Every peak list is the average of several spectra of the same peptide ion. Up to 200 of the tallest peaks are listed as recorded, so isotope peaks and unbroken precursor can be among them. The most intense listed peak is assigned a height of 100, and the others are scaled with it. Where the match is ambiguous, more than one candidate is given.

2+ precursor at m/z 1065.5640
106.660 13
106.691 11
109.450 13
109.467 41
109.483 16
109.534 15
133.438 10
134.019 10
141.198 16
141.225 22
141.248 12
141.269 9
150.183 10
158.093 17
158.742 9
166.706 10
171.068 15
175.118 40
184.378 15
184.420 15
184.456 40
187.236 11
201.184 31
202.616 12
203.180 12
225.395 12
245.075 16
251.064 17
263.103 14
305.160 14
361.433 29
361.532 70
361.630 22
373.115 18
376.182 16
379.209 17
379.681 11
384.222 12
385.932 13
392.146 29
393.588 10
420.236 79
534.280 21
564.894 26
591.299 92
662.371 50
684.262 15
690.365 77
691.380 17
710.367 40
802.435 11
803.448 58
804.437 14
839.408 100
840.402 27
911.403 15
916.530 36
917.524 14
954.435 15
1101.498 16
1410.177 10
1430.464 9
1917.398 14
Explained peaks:
m/z 158.093: y1-NH3
m/z 175.118: y1
m/z 245.075: internal DE
m/z 263.103: internal FD
m/z 305.160: y2-NH3
m/z 376.182: internal IFD
m/z 379.209: y3
m/z 384.222: internal NGVL
m/z 392.146: internal FDE
m/z 420.236: b1
m/z 534.280: b2
m/z 591.299: b3
m/z 662.371: a4
m/z 690.365: b4
m/z 691.380: b4 13C
m/z 710.367: y6
m/z 803.448: b5
m/z 839.408: y7
m/z 840.402: y7 13C
m/z 916.530: b6
m/z 917.524: b6 13C
m/z 954.435: y8
m/z 1101.498: y9
Assignment: (+304.21)-DNGVLLIFDEVMTGFR - 0.99
Modifications: an iTRAQ 8-plex tag on the N-terminus; Calculated monoisotopic mass: 2129.1134 Da; Explained intensity: 54%; Cleavages seen: 12 of 15; From protein: Glutamate-1-semialdehyde 2,1-aminomutase 1, chloroplastic (GSA1, P42799); Location: 278-293; Species: Arabidopsis thaliana; Order not shown by the fragments: V11-T13, G14-F15

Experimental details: The sample was prepared from Arabidopsis thaliana. Precursors were fragmented using HCD.